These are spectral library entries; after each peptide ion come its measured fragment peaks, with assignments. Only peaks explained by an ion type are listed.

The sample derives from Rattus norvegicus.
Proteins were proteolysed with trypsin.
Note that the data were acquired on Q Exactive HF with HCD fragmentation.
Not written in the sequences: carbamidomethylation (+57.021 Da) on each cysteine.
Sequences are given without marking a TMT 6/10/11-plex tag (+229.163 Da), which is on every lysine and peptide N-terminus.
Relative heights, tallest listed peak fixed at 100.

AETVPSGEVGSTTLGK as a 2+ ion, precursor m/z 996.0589
230.171	26	whole tag
273.213	3	a1
301.208	10	b1
376.276	10	y1
430.250	19	b2
433.298	24	y2
503.306	3	a3
513.290	4	b3-H2O
531.298	46	b3
546.382	8	y3
602.371	19	a4
612.359	13	b4-H2O
630.367	100	b4
647.434	6	y4
681.378	6	y12^2
748.485	6	y5
835.510	5	y6
871.468	4	b7
892.536	14	y7
987.055	19	precursor-H2O^2
991.601	10	y8
1000.510	10	b8
1099.577	7	b9
1177.662	5	y10
1264.707	4	y11
1343.730	5	y12-H2O
1344.703	3	b12
1361.749	99	y12
1460.808	8	y13
1558.827	5	b14
1561.861	5	y14
1690.911	5	y15
Probability: 99%

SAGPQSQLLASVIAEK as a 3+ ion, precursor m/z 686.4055
101.072	5	Imm-Q
185.129	6	int. LA
216.098	21	int. QS
226.120	4	int. PQ
230.171	28	whole tag
317.202	4	b1
376.276	53	y1
388.239	4	b2
445.263	15	b3
487.313	5	y2-H2O
505.319	53	y2
576.356	77	y3
670.375	32	b5
689.442	100	y4
739.386	4	b6-H2O
757.405	9	b6
788.511	15	y5
867.460	4	b7-H2O
875.544	26	y6
885.464	47	b7
946.580	18	y7
998.550	27	b8
1059.659	7	y8
1251.685	7	b11-H2O
Probability: 99%

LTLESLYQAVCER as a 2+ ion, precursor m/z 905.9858
101.072	9	Imm-Q
136.076	17	Imm-Y
175.119	53	y1
230.171	100	whole tag
304.162	9	y2
315.260	39	a1
343.255	75	b1
444.304	35	b2
447.166	22	y3-NH3
464.197	12	y3
557.387	22	b3
563.262	7	y4
634.296	8	y5
686.430	36	b4
762.354	13	y6
773.466	20	b5
868.543	9	b6-H2O
886.553	30	b6
896.982	24	precursor-H2O^2
897.477	30	precursor-NH3^2
925.420	21	y7
1038.512	8	y8
1049.620	18	b7
1125.542	29	y9
1177.667	14	b8
1248.710	16	b9
1254.586	22	y10
1347.759	9	b10
1348.758	10	b10 13C
1367.674	15	y11
1468.712	38	y12
Probability: 99%